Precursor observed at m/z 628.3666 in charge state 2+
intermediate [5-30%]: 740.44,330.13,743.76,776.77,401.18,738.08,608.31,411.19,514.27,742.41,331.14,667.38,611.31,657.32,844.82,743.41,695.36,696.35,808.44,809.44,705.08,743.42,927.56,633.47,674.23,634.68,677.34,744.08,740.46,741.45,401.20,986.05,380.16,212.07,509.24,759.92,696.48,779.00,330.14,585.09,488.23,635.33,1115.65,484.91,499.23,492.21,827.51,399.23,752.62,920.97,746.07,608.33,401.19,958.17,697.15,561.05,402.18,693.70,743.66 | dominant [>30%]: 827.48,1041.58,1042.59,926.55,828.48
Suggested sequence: TLDVSIIIPER
Confidence in the match: very high
Calculated mass: 1254.7184 Da
Protein match: ATP synthase epsilon chain, chloroplastic (atpE, P31477)
Position in protein: 2-12
Explained peaks: b3 = 330.13, y3 = 401.18, b4-H2O = 411.19, a5 = 488.23, y4 = 514.27, b6-H2O = 611.31, y6 = 740.44, b7 = 742.41, y7 = 827.48, y8 = 926.55, y8 13C = 927.56, y9 = 1041.58, y9 13C = 1042.59

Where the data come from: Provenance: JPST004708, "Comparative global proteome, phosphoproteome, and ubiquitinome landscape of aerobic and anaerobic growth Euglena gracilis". Taxon: Euglena gracilis. Conditions of this sample: strain: NIES-48; material: cells; treatment: anaerobic (sealed, dark, no shaking, 2 days); medium: nitrogen-free modified Cramer-Myers medium pH 3.5; extract: K-epsilon-GG ubiquitin remnant peptide enrichment; method: timsTOF HT, 60 min gradient, DDA. Proteolytic enzyme: trypsin. Expect fragment mass errors of up to 0.5 m/z.